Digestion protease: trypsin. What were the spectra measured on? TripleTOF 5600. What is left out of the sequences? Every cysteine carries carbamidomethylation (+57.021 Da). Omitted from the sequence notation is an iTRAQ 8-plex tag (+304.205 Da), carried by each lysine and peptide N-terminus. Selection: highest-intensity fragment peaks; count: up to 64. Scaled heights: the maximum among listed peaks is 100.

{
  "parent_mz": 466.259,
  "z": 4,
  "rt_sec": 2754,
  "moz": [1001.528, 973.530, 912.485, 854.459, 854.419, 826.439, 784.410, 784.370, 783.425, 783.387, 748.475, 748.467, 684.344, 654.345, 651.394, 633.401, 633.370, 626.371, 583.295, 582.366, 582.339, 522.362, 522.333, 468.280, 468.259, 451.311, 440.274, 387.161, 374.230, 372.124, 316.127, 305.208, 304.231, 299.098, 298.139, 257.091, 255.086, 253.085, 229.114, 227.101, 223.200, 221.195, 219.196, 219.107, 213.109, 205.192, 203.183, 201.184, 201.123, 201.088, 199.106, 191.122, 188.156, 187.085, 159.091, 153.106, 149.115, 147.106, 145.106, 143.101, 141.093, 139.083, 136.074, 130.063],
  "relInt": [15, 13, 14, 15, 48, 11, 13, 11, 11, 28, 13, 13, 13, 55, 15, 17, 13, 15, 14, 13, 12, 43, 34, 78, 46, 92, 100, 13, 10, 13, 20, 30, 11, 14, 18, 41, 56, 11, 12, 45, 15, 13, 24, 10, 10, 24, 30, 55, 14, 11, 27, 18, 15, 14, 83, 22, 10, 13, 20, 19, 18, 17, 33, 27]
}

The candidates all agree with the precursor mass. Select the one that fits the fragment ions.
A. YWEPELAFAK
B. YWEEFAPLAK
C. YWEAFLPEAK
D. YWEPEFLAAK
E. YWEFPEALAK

The answer is C, YWEAFLPEAK. A count of matched b and y ions gives 5 for A, 5 for B, 7 for C, 5 for D and 5 for E.

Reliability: 98%
Peak assignments:
y1: 451.311
y2: 522.362
y3: 651.394
b1: 468.280
b2: 654.345
b3: 783.387
b4: 854.419
y3-H2O: 633.370
a1: 440.274
a2: 626.371
WEA internal: 387.161
imm Y: 136.074
imm W: 159.091
tag ion: 305.208